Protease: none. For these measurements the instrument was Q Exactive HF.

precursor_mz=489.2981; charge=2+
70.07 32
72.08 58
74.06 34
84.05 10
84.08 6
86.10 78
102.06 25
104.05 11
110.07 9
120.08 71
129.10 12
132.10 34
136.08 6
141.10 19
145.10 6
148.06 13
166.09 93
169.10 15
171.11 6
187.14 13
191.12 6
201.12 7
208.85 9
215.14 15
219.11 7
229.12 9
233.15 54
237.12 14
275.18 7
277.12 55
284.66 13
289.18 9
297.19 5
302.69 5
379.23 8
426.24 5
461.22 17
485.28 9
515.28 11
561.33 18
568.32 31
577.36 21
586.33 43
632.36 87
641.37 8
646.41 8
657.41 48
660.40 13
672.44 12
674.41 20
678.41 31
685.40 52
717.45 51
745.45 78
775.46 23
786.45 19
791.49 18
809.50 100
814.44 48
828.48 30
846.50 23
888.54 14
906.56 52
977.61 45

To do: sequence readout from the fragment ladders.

Precursor m/z = 489.2981, charge = 2+, neutral mass = 976.582 Da.

Reading the y ions from the C-terminus, with water plus a proton (19.018) as the start:
y1 132.10: +113.08 = L/I
y2 233.15: +101.05 = T
y? 672.44: +439.29 = a gap that this step does not resolve
y? 809.50: +137.06 = H
y? 906.56: +97.06 = P
From the end of the y ladder to the whole peptide (MH+): 71.03 = A

b ions: N-terminus first, starting mass one proton (1.007):
b2 169.10: +168.09 = tentatively A + P, order unknown
b? 561.33: +392.23 = a gap that this step does not resolve
b? 632.36: +71.03 = A
b? 745.45: +113.09 = L/I
b? 846.50: +101.05 = T
From the last b ion to the whole peptide (MH+, less water): 113.08 = L/I

Across the two ladders, b 561.33 to the complement of y 672.44: 255.17 = tentatively R + V, order unknown

The steps fix APH<gap 255.17>ALTL, where a mass stands for residues that they leave open. L is written for L/I.

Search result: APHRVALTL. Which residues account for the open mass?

RV accounts for the 255.17 gap (calc. 255.170).
Calculated mass 976.582 Da; observed 976.582 Da.

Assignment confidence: 0.99
Identified fragments: 70.07 [imm. P], 72.08 [imm. V], 74.06 [imm. T], 86.10 [imm. L/I], 110.07 [imm. H], 132.10 [y1], 141.10 [a2], 169.10 [b2], 171.11 [int VA], 215.14 [y2-H2O], 233.15 [y2], 561.33 [b5], 632.36 [b6], 672.44 [y6], 674.41 [int PHRVAL], 717.45 [a7], 745.45 [b7], 791.49 [y7-H2O], 809.50 [y7], 828.48 [b8-H2O], 846.50 [b8], 888.54 [y8-H2O], 906.56 [y8]